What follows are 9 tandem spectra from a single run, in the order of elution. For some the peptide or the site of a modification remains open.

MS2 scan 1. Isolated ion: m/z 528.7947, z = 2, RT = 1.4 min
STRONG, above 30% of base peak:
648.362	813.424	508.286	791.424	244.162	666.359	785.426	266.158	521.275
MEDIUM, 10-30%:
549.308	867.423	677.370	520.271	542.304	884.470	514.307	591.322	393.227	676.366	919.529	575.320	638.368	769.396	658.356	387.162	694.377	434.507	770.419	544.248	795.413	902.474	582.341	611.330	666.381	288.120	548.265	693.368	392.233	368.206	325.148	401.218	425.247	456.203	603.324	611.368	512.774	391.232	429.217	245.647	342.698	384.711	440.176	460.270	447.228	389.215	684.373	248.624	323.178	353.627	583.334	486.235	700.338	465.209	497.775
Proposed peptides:
1. HKLETGFPK (0.95)
Modifications: none | Order not shown by the fragments: L3-E4, T5-G6, P8-K9
What each peak is: y2 244.162; b4-H2O++ 245.647; b2 266.158; internal ETG 288.120; y3 391.232; b8-NH3++ 447.228; y8++ 460.270; b4 508.286; y5 549.308; b5-H2O 591.322; b6 666.359; a7 785.426; y7 791.424; b7-H2O 795.413; b7 813.424; y8 919.529

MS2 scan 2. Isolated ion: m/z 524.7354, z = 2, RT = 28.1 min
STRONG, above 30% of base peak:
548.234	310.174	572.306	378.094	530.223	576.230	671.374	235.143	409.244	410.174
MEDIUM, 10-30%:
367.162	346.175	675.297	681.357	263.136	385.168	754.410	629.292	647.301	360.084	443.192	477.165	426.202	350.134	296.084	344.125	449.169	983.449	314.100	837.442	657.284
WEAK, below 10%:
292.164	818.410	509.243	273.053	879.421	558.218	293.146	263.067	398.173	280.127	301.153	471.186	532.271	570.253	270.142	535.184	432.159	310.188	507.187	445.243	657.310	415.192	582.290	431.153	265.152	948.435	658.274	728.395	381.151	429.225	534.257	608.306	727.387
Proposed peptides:
1. DDM[+15.9949]VYVYK (0.99)
Modifications: oxidation on M3 | Order not shown by the fragments: Y7-K8
What each peak is: y2-H2O 292.164; y2-NH3 293.146; y2 310.174; b3-CH4SO 314.100; b3-H2O 360.084; b3 378.094; y3 409.244; internal M[+15.9949]VY 410.174; internal YVY 426.202; a4 449.169; b4 477.165; internal M[+15.9949]VYV 509.243; y4 572.306; b5-CH4SO 576.230; y5 671.374; b6-CH4SO 675.297; y6-CH4SO 754.410; y6 818.410

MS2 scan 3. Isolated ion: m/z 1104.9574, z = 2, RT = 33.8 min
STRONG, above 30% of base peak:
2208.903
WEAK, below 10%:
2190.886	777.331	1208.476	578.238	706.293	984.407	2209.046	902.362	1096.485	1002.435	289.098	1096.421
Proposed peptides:
1. QC[+57.0215]IDQEQVC[+57.0215]DGVAQC[+57.0215]QDR (0.90)
Modifications: carbamidomethylation on C2, carbamidomethylation on C9 and carbamidomethylation on C15 | Order not shown by the fragments: Q1-C2, I3-Q7, C9-V12, C15-R18
What each peak is: b2 289.098; y4 578.238; y5 706.293; y6 777.331; b7 902.362; b8-NH3 984.407; y10 1208.476; parent 2208.903

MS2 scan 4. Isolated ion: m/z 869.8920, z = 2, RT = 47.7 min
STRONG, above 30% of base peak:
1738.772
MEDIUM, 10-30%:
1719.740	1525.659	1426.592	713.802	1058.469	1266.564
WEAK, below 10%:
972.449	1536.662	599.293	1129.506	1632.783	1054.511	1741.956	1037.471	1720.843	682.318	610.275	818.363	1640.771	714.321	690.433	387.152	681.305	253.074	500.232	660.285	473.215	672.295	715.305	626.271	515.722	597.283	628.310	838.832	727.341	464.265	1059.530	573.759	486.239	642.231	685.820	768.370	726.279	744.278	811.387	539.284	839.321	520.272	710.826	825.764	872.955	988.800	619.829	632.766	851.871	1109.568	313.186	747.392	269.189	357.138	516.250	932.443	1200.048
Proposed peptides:
1. NVVC[+57.0215]HASAWDFYNR (0.99)
Modifications: carbamidomethylation on C4 | Order not shown by the fragments: N1-V2, S7-W9, F11-R14
What each peak is: b3 313.186; b4 473.215; y4 599.293; b5 610.275; b6 681.305; y11++ 713.802; y5 714.321; y8 1058.469; y9 1129.506; y10 1266.564; y11 1426.592; y12 1525.659; parent 1738.772

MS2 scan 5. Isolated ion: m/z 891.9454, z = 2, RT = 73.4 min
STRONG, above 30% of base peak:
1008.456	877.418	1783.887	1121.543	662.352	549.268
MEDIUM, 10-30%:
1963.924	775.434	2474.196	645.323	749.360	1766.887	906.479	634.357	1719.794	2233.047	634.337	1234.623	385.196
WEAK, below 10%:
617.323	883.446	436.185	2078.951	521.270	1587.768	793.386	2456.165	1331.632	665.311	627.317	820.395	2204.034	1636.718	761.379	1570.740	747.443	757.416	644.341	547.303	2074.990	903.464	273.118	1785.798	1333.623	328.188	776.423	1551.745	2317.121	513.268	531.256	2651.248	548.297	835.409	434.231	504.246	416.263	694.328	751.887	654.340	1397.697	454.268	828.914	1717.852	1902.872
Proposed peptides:
1. ISGQYLIMGADSMQIR (0.99)
Modifications: none | Order not shown by the fragments: S2-Q4, Q14-R16
What each peak is: internal SGQ 273.118; y3 416.263; internal SGQY 436.185; a5 521.270; b5-H2O 531.256; y4 547.303; b5 549.268; y5 634.337; a6 634.357; b6-H2O 644.341; b6-NH3 645.323; b6 662.352; a7 747.443; y6 749.360; b7-H2O 757.416; b7 775.434; y7 820.395; y15++ 835.409; y8 877.418; parent-NH3++ 883.446; b8 906.479; y9 1008.456; y10 1121.543; y11 1234.623; y12 1397.697

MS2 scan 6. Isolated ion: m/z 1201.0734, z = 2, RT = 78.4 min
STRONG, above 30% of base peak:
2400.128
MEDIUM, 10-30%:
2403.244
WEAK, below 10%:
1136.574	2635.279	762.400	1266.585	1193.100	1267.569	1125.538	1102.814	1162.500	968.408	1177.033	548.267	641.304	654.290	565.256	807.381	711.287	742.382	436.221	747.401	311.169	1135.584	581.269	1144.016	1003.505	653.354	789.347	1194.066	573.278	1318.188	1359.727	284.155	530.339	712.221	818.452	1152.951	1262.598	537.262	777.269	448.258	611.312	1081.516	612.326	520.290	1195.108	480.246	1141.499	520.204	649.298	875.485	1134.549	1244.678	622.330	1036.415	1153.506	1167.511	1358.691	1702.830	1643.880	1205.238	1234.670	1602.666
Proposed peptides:
1. YNSVTELC[+57.0215]AEVPEGQIYIGMK (0.90)
Modifications: carbamidomethylation on C8 | Order not shown by the fragments: Y1-T5, E6-L7, C8-E10, P12-I16, I18-K21
What each peak is: y4 448.258; b5 565.256; y5 611.312; b7 807.381; y10 1135.584; b10 1167.511; y11 1234.670; b11 1266.585

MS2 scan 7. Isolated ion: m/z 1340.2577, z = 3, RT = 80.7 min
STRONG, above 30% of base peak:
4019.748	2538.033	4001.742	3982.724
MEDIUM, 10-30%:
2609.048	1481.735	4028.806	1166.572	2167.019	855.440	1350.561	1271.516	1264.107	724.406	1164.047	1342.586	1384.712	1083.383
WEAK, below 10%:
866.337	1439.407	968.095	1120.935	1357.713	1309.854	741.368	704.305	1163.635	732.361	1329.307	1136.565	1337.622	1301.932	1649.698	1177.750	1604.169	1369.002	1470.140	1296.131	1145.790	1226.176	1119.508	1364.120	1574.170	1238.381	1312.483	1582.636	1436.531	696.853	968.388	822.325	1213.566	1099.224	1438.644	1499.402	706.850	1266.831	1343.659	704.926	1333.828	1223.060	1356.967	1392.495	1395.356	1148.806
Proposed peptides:
1. APPFTPIMPEEVTAPTTSDTTSATTYDLGC[+57.0215]SC[+57.0215]DNENK (0.60)
What each peak is: b7 724.406; b8 855.440; y7 866.337; y17++ 968.388; y9 1083.383; b14 1481.735; y29-NH3++ 1574.170; y29++ 1582.636; b21-H2O 2167.019; y23 2538.033; y24 2609.048

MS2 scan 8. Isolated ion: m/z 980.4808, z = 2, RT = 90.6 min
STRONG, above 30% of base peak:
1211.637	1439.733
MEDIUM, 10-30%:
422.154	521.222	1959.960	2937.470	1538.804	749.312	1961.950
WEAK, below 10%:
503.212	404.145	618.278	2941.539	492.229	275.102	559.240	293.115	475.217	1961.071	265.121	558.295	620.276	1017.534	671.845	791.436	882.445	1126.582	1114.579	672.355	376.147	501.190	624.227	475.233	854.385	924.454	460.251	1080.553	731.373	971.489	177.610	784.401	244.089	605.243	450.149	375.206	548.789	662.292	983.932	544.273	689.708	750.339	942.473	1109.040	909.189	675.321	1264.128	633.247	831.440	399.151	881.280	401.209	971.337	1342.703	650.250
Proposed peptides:
1. EYEVPMPPPEAIFGDLR (0.99)
Modifications: none | Order not shown by the fragments: E1-Y2, P9-E10, A11-F13, G14-R17
What each peak is: a2 265.121; b2-H2O 275.102; b2 293.115; b3-H2O 404.145; b3 422.154; y4 460.251; b4-H2O 503.212; b4 521.222; y10-H2O++ 548.789; internal PEAIF 558.295; b5 618.278; y12++ 671.845; b6 749.312; y7 791.436; y9 1017.534; y10 1114.579; y11 1211.637; y13 1439.733; y14 1538.804; parent 1959.960

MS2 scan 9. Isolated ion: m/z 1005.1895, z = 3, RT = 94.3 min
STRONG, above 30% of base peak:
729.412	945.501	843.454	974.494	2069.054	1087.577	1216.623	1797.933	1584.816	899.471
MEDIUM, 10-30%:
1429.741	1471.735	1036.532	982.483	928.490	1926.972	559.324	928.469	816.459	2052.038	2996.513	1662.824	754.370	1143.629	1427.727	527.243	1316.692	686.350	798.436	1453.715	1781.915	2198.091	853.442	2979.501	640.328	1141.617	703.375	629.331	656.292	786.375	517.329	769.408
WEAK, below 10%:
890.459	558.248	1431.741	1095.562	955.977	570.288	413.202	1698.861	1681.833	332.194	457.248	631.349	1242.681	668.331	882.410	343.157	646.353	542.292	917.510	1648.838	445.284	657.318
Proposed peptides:
1. IFALNSGLEPVTDNINVEIMNPDGITVK (0.99)
Modifications: none | Order not shown by the fragments: I1-A3, P10-V11, D13-N14, P22-D23, G24-K28
What each peak is: b3 332.194; internal PVTD 413.202; b4 445.284; y5 517.329; internal PVTDN 527.243; b5-NH3 542.292; b5 559.324; b6-NH3 629.331; internal PVTDNI 640.328; b6 646.353; b7-NH3 686.350; b7 703.375; y7 729.412; b8 816.459; y8 843.454; a9 917.510; b9-NH3 928.469; b9 945.501; y9 974.494; y10 1087.577; b11 1141.617; y11 1216.623; b12 1242.681; y13 1429.741; b14-H2O 1453.715; b14 1471.735; b15 1584.816; b16-NH3 1681.833; b16 1698.861; b17 1797.933; b18 1926.972; y19-NH3 2052.038; y19 2069.054; y20 2198.091

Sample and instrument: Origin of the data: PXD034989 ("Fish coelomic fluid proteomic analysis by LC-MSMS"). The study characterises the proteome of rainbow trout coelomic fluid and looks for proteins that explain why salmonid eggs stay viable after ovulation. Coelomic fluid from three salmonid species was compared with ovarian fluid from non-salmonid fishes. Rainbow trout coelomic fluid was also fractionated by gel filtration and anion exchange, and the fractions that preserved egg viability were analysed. Protein cleavage by trypsin. Acquisition instrument: timsTOF Pro.